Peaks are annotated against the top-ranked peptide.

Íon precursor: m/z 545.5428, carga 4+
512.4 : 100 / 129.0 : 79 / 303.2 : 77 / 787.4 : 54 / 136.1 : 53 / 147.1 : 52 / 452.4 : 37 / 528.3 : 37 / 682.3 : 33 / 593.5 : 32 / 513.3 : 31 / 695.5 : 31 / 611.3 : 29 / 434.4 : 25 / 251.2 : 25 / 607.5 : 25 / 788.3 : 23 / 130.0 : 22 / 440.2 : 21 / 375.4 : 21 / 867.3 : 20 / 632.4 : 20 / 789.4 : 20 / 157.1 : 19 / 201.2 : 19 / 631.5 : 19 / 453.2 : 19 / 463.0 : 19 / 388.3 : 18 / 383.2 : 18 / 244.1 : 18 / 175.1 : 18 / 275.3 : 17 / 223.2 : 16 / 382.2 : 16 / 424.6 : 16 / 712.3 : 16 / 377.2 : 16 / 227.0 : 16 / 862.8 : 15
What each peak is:
- 147.1: y1+
- 377.2: y3+
- 611.3: y5+
- 682.3: y6+
- 867.3: y8+
- 434.4: y8++
- 512.4: y14+++
- 251.2: b2+
- 275.3: b5++
- 607.5: b11++
- 129.0: y1-H2O+
- 223.2: a2+
Potential peptides: {"HINSPPQKPTLVGQASFTEK": "very high"}
Formula: C97H155N27O30
Theoretical neutral mass: 2178.1433 Da
Share of listed intensity explained: 38%
Bond coverage: 9 of 19
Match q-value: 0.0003

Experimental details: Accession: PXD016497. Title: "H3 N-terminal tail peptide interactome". Species of origin: Xenopus laevis. Experimental condition: material: egg extract; extract: biotinylated H3.3 N-terminal tail peptide pull-down, streptavidin beads. The proteins were cleaved with trypsin. MS/MS on Orbitrap Fusion, fragmentation by HCD. Fragment tolerance: 0.5 m/z.